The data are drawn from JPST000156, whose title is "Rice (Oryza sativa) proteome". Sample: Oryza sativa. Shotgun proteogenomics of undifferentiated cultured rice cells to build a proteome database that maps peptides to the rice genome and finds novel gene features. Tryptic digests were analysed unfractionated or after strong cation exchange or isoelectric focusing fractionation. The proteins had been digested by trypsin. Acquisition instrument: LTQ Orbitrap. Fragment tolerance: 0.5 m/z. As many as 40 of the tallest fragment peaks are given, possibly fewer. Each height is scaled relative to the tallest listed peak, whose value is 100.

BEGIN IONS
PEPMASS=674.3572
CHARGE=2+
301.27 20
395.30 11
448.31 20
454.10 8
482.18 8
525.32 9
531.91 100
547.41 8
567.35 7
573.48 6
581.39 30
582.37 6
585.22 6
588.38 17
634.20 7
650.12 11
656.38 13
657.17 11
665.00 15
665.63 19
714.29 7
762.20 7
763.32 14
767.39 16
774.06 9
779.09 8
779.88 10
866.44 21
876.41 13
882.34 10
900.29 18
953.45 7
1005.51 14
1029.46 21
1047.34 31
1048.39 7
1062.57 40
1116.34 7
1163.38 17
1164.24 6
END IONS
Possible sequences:
1. GDIPVSVVWYGR: probable
Mods: none; Molecular formula: C63H94N16O17; Error: +1.2 ppm; Matched intensity: 46%; Backbone bonds with an ion: 5 of 11; Order not shown by the fragments: G1-D2, P4-V5, S6-V8, Y10-R12
Marked peaks:
y9^2+ 531.91
y9 1062.57
y4 581.39
y7 866.44
p-18^2+ 665.63
y10^2+ 588.38
b8 767.39
y3 395.30
b5 482.18
a5 454.10
b9 953.45
y4 isotope 582.37